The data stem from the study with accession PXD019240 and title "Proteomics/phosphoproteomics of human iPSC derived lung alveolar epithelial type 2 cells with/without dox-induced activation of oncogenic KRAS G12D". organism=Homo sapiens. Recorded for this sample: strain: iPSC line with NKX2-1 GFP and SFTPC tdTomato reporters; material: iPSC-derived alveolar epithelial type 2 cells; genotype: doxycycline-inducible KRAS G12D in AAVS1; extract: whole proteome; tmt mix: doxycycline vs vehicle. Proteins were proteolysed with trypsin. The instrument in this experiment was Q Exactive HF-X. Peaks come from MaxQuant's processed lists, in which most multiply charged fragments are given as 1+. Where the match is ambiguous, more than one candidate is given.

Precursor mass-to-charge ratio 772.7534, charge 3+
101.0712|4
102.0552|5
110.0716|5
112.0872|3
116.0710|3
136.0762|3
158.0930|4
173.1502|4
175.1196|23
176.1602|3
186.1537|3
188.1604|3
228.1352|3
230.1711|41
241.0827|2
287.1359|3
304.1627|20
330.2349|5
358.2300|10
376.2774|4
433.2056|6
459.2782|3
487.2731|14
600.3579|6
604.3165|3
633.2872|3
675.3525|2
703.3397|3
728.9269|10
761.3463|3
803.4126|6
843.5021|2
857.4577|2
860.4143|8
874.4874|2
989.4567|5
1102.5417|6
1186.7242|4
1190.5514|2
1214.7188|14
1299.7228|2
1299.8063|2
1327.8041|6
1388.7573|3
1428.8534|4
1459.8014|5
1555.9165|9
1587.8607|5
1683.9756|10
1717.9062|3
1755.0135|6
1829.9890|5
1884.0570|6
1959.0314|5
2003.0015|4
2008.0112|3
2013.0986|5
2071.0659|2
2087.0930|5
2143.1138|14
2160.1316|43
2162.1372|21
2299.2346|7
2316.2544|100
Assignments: 175.1196 (y1 +R), 304.1627 (y2 +E), 433.2056 (y3 +E), 633.2872 (y5 +AE), 761.3463 (y6 +Q), 860.4143 (y7 +V), 989.4567 (y8 +E), 1102.5417 (y9 +L), 1459.8014 (y10 +K(tmt)), 1587.8607 (y11 +Q), 1829.9890 (y13 +IE), 1959.0314 (y14 +E), 358.2300 (b1 +(tmt)-Q), 487.2731 (b2 +E), 600.3579 (b3 +I), 857.4577 (b5 +EQ), 1214.7188 (b6 +K(tmt)), 1327.8041 (b7 +L), 728.9269 (b8++ +E), 1555.9165 (b9 +V), 1683.9756 (b10 +Q), 1755.0135 (b11 +A), 1884.0570 (b12 +E), 2013.0986 (b13 +E), 158.0930 (y1-NH3), 287.1359 (y2-NH3), 330.2349 (a1), 459.2782 (a2), 1186.7242 (a6), 1299.8063 (a7), 2316.2544 (p), 101.0712 (imm. Q), 102.0552 (imm. E), 112.0872 (imm. R-NH3), 230.1711 (tag ion)
Match: (tmt)-QEIEQK(tmt)LEVQAEEER
ID confidence: confident, 99%
Not ruled out: -
Mods: a TMT 6/10/11-plex tag on the N-terminus and a TMT 6/10/11-plex tag on K6 | Monoisotopic mass: 2315.2374 Da | Precursor error: +0.4 ppm | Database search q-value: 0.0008 | Protein's organism: Homo sapiens